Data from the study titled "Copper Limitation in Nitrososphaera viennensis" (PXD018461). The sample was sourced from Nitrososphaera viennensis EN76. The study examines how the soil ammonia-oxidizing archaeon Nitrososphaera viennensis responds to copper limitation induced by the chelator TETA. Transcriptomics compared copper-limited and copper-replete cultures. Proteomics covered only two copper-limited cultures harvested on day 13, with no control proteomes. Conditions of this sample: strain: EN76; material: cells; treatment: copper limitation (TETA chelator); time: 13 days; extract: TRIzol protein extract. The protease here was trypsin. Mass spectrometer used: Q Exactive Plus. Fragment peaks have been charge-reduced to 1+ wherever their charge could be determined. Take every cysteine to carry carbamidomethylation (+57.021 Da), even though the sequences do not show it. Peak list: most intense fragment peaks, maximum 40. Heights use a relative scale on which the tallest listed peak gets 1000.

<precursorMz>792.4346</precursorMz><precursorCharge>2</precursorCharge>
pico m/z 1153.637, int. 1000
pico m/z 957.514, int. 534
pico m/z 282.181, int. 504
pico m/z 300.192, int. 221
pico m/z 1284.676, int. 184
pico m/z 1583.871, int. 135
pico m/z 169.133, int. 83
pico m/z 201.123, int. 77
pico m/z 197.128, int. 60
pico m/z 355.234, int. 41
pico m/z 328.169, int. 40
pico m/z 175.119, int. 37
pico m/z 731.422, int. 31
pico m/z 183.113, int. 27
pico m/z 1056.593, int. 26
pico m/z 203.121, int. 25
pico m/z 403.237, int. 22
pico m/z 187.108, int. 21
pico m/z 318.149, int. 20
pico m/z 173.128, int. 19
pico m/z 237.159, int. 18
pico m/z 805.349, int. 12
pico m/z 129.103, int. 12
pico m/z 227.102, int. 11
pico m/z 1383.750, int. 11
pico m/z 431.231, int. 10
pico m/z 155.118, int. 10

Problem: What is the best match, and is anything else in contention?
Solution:
  LSVMPVPEKLWER: 99%

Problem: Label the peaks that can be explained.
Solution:
y1	175.119
y5	731.422
y7	957.514
y9	1153.637
y10	1284.676
y11	1383.750
b2	201.123
b3	300.192
b4	431.231
b2-H2O	183.113
b3-H2O	282.181
a2	173.128
a4	403.237
p	1583.871
internal PV-CO	169.133
internal SV	187.108
internal PV	197.128
internal PE	227.102
internal SVM	318.149
internal VMP	328.169

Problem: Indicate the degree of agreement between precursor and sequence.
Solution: Computed m/z 792.4343, giving +0.3 ppm error.

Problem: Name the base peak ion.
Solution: The ion observed at m/z 1153.637 is y9. It represents the last 9 residues (PVPEKLWER), charge 1+.